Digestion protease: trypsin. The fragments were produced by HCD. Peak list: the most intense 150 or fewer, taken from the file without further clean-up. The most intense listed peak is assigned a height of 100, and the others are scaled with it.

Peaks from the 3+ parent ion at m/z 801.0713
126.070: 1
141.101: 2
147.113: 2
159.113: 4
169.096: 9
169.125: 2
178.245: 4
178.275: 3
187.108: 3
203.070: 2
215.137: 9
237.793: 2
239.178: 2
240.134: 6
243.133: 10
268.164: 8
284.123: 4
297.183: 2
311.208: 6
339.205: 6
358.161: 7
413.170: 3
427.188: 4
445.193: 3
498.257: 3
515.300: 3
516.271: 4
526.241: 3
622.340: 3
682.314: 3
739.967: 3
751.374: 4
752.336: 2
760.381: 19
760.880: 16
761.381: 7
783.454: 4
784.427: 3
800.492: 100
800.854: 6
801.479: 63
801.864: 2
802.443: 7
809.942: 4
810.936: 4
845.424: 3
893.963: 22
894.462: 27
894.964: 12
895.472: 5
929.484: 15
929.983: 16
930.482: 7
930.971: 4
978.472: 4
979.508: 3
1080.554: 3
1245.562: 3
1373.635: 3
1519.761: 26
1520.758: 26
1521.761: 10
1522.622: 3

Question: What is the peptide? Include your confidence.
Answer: LEDSVAPAVPTETIKEDSDEKK
Confidence: almost certain, 99%

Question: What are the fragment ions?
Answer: AP-CO internal 141.10, y1 147.11, SV-CO internal 159.11, AP internal 169.10, SV internal 187.11, a2 215.14, APA internal 240.13, b2 243.13, VAP internal 268.16, VAPA internal 339.21, b3 358.16, b4-H2O 427.19, b4 445.19, y13-H2O++ 751.37, y13++ 760.38, y13++ isotope 760.88, y13++ 2nd isotope 761.38, y15++ 845.42, y16++ 893.96, y16++ isotope 894.46, y16++ 2nd isotope 894.96, y16++ 3rd isotope 895.47, y17++ 929.48, y17++ isotope 929.98, y17++ 2nd isotope 930.48, y8 978.47, b10 979.51, b11 1080.55, y13 1519.76, y13 isotope 1520.76, y13 2nd isotope 1521.76

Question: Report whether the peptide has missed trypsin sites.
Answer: 2; cleavage was missed after K15 and K21.

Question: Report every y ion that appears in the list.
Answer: y1, y8, y13, y15, y16 and y17.

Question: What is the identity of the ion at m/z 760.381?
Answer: That peak, m/z 760.381, is y13++: the last 13 residues (PTETIKEDSDEKK), charge 2+.